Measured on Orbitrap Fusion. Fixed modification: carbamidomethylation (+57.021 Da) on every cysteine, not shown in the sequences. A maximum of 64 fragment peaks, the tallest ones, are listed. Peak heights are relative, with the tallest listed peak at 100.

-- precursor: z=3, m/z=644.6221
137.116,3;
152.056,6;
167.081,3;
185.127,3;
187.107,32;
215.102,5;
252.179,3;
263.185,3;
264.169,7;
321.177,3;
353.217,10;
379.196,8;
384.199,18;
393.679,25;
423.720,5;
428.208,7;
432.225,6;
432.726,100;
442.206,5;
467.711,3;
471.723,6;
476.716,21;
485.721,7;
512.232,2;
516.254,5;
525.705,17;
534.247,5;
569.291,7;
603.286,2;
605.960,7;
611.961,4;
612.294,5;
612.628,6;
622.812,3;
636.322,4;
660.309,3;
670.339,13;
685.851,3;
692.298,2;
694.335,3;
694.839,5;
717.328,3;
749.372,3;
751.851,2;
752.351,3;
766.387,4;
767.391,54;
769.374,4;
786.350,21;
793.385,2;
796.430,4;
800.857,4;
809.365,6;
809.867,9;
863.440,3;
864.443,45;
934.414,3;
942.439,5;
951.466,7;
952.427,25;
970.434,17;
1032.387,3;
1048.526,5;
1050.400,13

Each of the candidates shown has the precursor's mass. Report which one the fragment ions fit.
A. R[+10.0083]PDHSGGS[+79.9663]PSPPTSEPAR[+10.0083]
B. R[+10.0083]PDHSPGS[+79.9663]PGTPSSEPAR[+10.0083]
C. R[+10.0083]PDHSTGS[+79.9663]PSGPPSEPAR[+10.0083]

The answer is R[+10.0083]PDHSGGS[+79.9663]PSPPTSEPAR[+10.0083], option A.

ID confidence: 99%
Marked peaks: [(185.127, "y1"), (353.217, "y3"), (569.291, "y5"), (670.339, "y6"), (767.391, "y7"), (384.199, "y7(2+)"), (864.443, "y8"), (432.726, "y8(2+)"), (1048.526, "y10"), (264.169, "b2"), (379.196, "b3"), (516.254, "b4"), (603.286, "b5"), (660.309, "b6"), (717.328, "b7"), (423.720, "y8-18(2+)"), (786.350, "b8-98"), (393.679, "b8-98(2+)"), (442.206, "b9-98(2+)"), (970.434, "b10-98"), (1050.400, "b10-18"), (485.721, "b10-98(2+)"), (525.705, "b10-18(2+)"), (534.247, "b11-98(2+)"), (611.961, "prec-98(3+)"), (512.232, "PPTSE internal"), (612.294, "prec-98(3+) isotope"), (612.628, "prec-98(3+) 2nd isotope")]